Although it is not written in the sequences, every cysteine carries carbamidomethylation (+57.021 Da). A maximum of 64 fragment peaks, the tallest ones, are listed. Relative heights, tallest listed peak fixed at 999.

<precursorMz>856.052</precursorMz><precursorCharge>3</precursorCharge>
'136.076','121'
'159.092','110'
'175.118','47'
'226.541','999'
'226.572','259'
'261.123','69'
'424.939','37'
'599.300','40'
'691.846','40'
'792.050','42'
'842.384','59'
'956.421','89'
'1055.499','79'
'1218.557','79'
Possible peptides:
1) PYIPNDYGNQWYVNQDNFYR | 0.90
Chemical formula: C119H156N30O35; Monoisotopic mass: 2565.1349 Da; Explained intensity: 33%; Source protein: Rhamnogalacturonase A/B/Epimerase-like pectate lyase domain-containing protein (FOMPIDRAFT_38604, S8G2E8); Residues: 156-175; Observed mass: 2565.134 Da; Order not fixed by the main ion series: P1-Y2, I3-W11, Q15-D16, N17-Y19
Fragment ions:
'136.076','121' <imm Y>
'159.092','110' <imm W>
'175.118','47' <y(1)>
'226.541','999' <none>
'226.572','259' <none>
'261.123','69' <b(2)>
'424.939','37' <none>
'599.300','40' <y(4)>
'691.846','40' <none>
'792.050','42' <none>
'842.384','59' <y(6)>
'956.421','89' <y(7)>
'1055.499','79' <y(8)>
'1218.557','79' <y(9)>

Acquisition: Sampled organism(s): Fomitopsis pinicola. Cleavage enzyme: trypsin. Spectra from Orbitrap Exploris 480.